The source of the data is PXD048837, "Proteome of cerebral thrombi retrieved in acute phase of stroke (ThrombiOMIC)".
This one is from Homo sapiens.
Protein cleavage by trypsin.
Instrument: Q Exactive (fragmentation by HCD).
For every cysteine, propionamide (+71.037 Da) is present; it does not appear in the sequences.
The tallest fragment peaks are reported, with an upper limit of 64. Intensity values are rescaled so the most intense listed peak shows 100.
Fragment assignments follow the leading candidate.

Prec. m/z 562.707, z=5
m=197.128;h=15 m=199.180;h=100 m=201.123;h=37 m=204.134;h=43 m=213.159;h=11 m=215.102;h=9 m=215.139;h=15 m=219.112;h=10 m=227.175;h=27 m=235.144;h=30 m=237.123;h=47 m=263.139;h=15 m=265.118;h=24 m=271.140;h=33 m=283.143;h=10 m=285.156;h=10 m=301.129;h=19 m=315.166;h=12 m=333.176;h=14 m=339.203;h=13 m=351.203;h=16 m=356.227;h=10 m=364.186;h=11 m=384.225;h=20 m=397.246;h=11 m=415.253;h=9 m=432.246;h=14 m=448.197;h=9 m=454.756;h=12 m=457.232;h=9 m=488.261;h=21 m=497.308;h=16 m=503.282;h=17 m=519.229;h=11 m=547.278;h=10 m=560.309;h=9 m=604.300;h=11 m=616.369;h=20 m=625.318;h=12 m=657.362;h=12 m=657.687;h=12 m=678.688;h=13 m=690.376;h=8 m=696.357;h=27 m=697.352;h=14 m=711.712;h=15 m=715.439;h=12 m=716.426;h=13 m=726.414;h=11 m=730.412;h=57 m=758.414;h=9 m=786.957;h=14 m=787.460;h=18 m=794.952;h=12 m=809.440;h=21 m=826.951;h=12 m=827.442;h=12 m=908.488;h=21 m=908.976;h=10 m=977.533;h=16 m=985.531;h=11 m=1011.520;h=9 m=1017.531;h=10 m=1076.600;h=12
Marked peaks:
ion	m/z
b2	201.123
y2	204.134
y3-H2O	315.166
y3	333.176
int(TYV)	364.186
b4-H2O	397.246
b4	415.253
y4	432.246
int(FYH)	448.197
y5	503.282
b5-H2O	560.309
y6	616.369
y17+++	678.688
y18+++	711.712
y7	715.439
y13-CH4SO++	726.414
y13++	758.414
y14-CH4SO++	794.952
y14++	826.951
y17-CH4SO++	985.531
y17++	1017.531
Potential peptides:
* SIITYVVAFYHYFSKM(+15.99)KVLAVEGK: 99%
Formula: C135H205N29O34S
Calculated mass: 2808.4924 Da
Share of listed intensity explained: 28%
Bond coverage: 12 of 23
Organism: Homo sapiens
Observed mass: 2808.499 Da